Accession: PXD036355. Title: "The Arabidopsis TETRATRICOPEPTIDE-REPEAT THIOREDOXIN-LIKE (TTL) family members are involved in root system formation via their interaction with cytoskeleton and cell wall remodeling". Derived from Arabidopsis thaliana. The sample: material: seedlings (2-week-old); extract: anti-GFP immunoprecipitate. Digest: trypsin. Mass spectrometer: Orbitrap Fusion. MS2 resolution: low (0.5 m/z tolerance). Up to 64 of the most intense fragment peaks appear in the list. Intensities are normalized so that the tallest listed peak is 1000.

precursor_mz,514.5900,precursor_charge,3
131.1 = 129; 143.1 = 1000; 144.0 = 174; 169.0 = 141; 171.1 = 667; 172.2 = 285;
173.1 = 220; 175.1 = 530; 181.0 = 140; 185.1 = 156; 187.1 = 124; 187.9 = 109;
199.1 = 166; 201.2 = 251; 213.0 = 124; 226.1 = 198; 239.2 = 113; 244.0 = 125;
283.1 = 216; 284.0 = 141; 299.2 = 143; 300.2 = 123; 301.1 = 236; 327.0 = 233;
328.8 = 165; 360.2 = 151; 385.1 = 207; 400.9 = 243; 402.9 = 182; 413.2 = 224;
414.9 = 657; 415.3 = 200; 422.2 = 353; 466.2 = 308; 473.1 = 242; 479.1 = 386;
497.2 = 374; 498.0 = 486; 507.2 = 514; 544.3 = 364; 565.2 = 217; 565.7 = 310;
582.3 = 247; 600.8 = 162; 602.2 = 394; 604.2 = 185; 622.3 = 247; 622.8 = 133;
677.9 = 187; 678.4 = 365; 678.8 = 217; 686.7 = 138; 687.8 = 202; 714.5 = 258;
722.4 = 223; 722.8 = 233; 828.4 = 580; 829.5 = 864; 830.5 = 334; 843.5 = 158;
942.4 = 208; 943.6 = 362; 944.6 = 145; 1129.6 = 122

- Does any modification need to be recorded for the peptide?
  Yes, namely carbamidomethylation on K12.

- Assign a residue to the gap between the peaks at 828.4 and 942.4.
  Observed difference: 114.0. Matching residue: asparagine (N). Residue mass: 114.0.

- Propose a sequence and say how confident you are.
  VAENGENPEELK(cam)R 90%

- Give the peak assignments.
  a2 143.1
b2 171.1
y1 175.1
y2 360.2
y6²⁺ 414.9
y3 473.1
y9²⁺ 565.2
y4 602.2
y10²⁺ 622.3
y11²⁺ 686.7
y6 828.4
y7 942.4

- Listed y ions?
  y1, y2, y3, y4, y6, y7, y9, y10 and y11.

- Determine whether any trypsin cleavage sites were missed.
  None were missed.

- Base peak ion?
  m/z 143.1 is due to a2, that is, the first 2 residues (VA), charge 1+, minus CO.

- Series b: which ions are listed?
  b2.